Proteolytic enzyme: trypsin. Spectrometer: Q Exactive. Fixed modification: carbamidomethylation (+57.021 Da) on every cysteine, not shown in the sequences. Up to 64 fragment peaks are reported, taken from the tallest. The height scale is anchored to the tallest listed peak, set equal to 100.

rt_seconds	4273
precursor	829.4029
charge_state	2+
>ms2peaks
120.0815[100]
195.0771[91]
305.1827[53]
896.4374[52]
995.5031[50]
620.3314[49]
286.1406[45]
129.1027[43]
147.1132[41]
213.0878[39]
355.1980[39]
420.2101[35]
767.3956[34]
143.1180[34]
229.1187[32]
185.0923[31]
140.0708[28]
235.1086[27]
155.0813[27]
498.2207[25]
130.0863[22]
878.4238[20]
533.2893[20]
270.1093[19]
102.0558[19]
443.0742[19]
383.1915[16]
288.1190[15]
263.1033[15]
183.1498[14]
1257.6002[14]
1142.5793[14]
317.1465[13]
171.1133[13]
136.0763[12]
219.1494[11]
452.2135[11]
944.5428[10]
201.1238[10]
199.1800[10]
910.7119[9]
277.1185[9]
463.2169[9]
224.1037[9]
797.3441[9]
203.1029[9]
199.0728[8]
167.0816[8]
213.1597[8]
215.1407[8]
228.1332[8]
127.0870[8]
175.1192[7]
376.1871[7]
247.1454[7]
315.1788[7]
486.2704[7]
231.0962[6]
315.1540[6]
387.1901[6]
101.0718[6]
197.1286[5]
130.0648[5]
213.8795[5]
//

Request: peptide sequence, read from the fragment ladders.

Neutral precursor mass: 1656.791 Da, from m/z 829.4029 at charge 2+.

y ions read from the C-terminal end; the starting point is water plus a proton (19.018):
y1 147.1132: +128.0954 = K
y3 305.1827: +158.0695 = a gap consistent with A + S, or G + T
y4 420.2101: +115.0274 = D
y5 533.2893: +113.0792 = L/I
y6 620.3314: +87.0421 = S
y7 767.3956: +147.0642 = F
y8 896.4374: +129.0418 = E
y9 995.5031: +99.0657 = V
y10 1142.5793: +147.0762 = F
y11 1257.6002: +115.0209 = D
Interval from the last y ion to the full peptide (MH+): 400.20 = an open gap

The b ladder begins at 1.007 (a proton) and is read from the N-terminus:
b2 231.0962: +230.0889 = a gap consistent with E + T, or M + V
b3 288.1190: +57.0228 = G

Across the two ladders, b 288.1190 to the complement of y 1257.6002: 113.09 = L/I

From these steps alone: {230.0889}GLDFVEFSLD{158.0695}K. Read L as L or I.

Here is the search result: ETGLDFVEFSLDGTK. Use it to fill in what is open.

230.0889 = ET (calculated 230.090)
158.0695 = GT (calculated 158.069)
Whole peptide: calculated 1656.788 Da, measured 1656.791.

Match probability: 99%
Ion assignments:
102.06 → a1
120.08 → imm F
129.10 → y1-H2O
130.09 → y1-NH3
143.12 → internal GL-CO
147.11 → y1
171.11 → internal GL
201.12 → internal SL
203.10 → a2
213.09 → b2-H2O
219.15 → internal FV-CO
229.12 → internal LD
231.10 → b2
235.11 → internal FS
247.15 → internal FV
263.10 → internal DF
270.11 → b3-H2O
277.12 → internal EF
286.14 → internal GLD
288.12 → b3
305.18 → y3
376.19 → internal LDF
383.19 → b4-H2O
387.19 → internal TGLD
420.21 → y4
463.22 → internal VEFS
498.22 → b5-H2O
533.29 → y5
620.33 → y6
767.40 → y7
878.42 → y8-H2O
896.44 → y8
995.50 → y9
1142.58 → y10
1257.60 → y11